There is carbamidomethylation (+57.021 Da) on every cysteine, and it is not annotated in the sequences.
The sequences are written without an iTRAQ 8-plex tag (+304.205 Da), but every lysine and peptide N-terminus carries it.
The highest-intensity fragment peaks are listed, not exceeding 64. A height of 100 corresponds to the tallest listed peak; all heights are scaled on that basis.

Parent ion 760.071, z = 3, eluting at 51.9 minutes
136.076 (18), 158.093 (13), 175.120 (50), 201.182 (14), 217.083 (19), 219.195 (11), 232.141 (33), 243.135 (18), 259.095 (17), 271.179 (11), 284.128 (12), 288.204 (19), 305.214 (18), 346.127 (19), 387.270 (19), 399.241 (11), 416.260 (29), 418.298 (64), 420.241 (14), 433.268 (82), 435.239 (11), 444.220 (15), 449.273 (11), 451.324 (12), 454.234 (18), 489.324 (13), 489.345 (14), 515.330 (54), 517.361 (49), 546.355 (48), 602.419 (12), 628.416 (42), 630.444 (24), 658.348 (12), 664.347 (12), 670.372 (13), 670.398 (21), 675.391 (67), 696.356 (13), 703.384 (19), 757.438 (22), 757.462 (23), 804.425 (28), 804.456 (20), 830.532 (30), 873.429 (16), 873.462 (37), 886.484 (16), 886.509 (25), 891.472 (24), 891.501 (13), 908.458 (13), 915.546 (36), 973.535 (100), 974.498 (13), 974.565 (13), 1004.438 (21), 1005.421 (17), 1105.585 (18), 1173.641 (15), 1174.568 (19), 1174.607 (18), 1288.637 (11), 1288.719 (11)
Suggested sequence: QLEESVDSLSEELVQLR - confident
Molecular formula: C90[13C]7H164N25[15N]O36; Theoretical neutral mass: 2277.2007 Da; Explained intensity: 54%; Bond coverage: 14 of 16; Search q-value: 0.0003; Precursor neutral mass: 2277.191 Da; Order taken from the database: V6-D7, S8-L9
Ions assigned: 973.54 -> y8, 433.27 -> b1, 675.39 -> b3, 515.33 -> y4, 175.12 -> y1, 546.36 -> b2, 628.42 -> y5, 873.46 -> b5-18, 416.26 -> y3, 804.43 -> b4, 886.51 -> y7, 891.47 -> b5, 757.46 -> y6, 346.13 -> int(EES), 288.20 -> y2, 217.08 -> int(ES), 305.21 -> whole tag, 1105.59 -> b7, 243.14 -> int(LE), 1174.61 -> b8-18, 259.10 -> int(EE), 1173.64 -> y10, 158.09 -> y1-17, 435.24 -> y7-17^2, 1288.64 -> b9-17, 399.24 -> y3-17, 271.18 -> y2-17

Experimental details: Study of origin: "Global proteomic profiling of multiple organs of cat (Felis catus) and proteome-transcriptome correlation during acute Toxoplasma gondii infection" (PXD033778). organism=Felis catus. Sample details: time: 7 days post-infection. Digestion of the proteins employed trypsin. Spectra from TripleTOF 5600.